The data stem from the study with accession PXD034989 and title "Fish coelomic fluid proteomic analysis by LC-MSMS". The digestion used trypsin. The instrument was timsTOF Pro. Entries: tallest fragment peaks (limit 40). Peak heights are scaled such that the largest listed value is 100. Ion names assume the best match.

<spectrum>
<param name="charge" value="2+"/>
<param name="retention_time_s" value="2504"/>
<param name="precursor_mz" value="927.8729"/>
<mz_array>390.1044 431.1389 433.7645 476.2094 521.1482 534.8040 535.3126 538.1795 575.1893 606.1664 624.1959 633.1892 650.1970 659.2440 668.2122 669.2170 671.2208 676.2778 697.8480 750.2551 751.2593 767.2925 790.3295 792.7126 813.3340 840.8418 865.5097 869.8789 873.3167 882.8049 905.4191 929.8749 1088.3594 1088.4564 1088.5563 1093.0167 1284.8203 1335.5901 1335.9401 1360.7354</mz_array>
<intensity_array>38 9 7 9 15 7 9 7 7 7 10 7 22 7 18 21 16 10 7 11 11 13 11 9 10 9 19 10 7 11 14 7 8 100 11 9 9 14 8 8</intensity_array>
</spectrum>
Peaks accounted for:
y4: 476.2094
y7 +GQE: 790.3295
y10 +PNS: 1088.4564
y14^2+: 813.3340
b3 +DNC(+57.02): 390.1044
b4 +M: 521.1482
b5 +F: 668.2122
b6 +V: 767.2925
b5-H2O: 650.1970
b6-NH3: 750.2551
internal-EDAD: 431.1389
Best match: DNC(+57.02)MFVPNSGQEDADR
Estimated confidence: strong
Formula: C73H111N23O30S2
Calculated monoisotopic mass: 1853.7309 Da
Share of listed intensity explained: 47%
Bonds covered: 7 of 15
Observed mass: 1853.731 Da
Order not shown by the fragments: D1-N2, P7-S9, G10-E12, D13-R16